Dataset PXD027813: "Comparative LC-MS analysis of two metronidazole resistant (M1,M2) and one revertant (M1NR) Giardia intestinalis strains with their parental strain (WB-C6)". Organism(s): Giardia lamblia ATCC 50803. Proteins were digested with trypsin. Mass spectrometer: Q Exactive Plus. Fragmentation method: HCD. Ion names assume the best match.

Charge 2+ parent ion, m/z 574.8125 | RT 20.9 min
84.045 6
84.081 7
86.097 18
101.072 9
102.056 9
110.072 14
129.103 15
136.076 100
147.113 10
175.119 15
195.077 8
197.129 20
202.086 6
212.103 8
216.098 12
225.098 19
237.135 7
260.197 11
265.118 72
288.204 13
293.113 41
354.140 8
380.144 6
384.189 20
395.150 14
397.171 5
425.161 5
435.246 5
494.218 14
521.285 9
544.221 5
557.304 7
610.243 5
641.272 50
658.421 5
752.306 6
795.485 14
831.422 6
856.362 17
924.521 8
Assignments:
- y1, 175.119
- y2, 288.204
- y6, 658.421
- y7, 795.485
- y8, 924.521
- b2, 225.098
- b3, 354.140
- b5-H2O, 544.221
- imm E-H2O, 84.045
- imm L/I, 86.097
- imm E, 102.056
- imm H, 110.072
Peptide call: SHEHALVSIR [99%]
Calculated monoisotopic mass: 1147.6098 Da
Error: +0.6 ppm
Intensity explained: 21%
Backbone bonds with an ion: 5 of 9
Taxon: Giardia intestinalis
Neutral mass: 1147.610 Da
Residues the ladder does not order: S1-H2, A5-S8